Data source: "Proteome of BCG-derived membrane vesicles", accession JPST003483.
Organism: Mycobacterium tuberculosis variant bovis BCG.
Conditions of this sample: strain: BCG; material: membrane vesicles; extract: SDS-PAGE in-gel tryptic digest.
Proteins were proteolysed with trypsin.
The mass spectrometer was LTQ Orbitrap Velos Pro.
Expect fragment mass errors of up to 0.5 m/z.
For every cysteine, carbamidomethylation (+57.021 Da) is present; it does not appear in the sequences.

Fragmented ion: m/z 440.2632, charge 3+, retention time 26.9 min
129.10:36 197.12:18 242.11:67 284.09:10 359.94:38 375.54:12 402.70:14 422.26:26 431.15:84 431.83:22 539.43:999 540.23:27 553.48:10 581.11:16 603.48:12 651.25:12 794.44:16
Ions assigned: 794.44 y7; 539.43 y9^2 +PW; 359.94 y9^3; 242.11 b2 +LK
Potential peptides:
  LKPWGIAHIQR (prob. 90%)
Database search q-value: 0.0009
Taxon: Mycobacterium tuberculosis
Observed mass: 1317.768 Da
Order not shown by the fragments: L1-K2, P3-W4, G5-R11